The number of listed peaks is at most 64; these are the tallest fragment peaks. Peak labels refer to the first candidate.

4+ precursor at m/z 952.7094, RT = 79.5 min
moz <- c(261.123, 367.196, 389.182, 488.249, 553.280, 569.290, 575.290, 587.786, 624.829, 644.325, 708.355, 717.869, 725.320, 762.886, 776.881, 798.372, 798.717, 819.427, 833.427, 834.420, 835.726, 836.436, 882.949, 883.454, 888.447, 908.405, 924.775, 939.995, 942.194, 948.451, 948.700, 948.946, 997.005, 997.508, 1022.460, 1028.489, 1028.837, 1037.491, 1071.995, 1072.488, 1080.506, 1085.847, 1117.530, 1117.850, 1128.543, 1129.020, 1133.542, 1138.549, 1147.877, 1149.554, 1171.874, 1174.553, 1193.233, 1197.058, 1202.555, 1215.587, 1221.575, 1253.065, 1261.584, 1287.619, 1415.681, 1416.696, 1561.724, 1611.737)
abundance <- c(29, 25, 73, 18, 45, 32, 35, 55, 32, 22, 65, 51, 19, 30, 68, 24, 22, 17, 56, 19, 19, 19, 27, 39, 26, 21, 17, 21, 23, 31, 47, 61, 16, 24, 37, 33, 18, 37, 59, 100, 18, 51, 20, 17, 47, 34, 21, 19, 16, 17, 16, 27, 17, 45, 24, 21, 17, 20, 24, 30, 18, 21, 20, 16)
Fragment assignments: y3 +YGK at 367.196 | y4 +W at 553.280 | y6 +GD at 725.320 | y15++ at 908.405 | y17++ +ID at 1022.460 | y18++ +V at 1071.995 | y19++ +I at 1128.543 | y20++ +H at 1197.058 | y20+++ at 798.372 | y28+++ at 1149.554 | b8 at 1037.491 | b9 +H at 1174.553 | b9++ at 587.786 | b10++ +I at 644.325 | b11 +Q at 1415.681 | b11++ at 708.355 | b12++ +H at 776.881 | b13++ +I at 833.427 | b14++ +V at 882.949 | b16++ +ID at 997.005 | b25+++ at 1028.489 | b27+++ +GD at 1085.847 | b28+++ +W at 1147.877 | precursor-NH3++++ at 948.451 | b14++ iso1 at 883.454 | precursor-NH3++++ iso1 at 948.700 | precursor-NH3++++ iso2 at 948.946 | b16++ iso1 at 997.508 | y18++ iso1 at 1072.488 | b11 iso1 at 1416.696
Top candidate: TFLRENFEHIQHIVIDEAQNFRTEDGDWYGK - good, 90%
Mods: none | Molecular formula: C171H247N47O53 | Monoisotopic mass: 3806.8077 Da | Bond coverage: 12 of 30 | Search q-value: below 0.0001 | Protein match: Schlafen family member 11 (SLFN11, Q7Z7L1) | Residues: 653-683 | Organism: Homo sapiens | Precursor neutral mass: 3806.808 Da | Residues whose order the peaks leave open: T1-L3, R4-E8, I15-D16, E17-D25, G26-D27, Y29-K31

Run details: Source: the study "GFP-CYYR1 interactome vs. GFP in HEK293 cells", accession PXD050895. Sample origin: Homo sapiens. Experimental condition: strain: HEK293; material: cell lysate; extract: GFP-Trap affinity pull-down. Protease: trypsin. The instrument in this experiment was Q Exactive HF-X; ions were fragmented by HCD.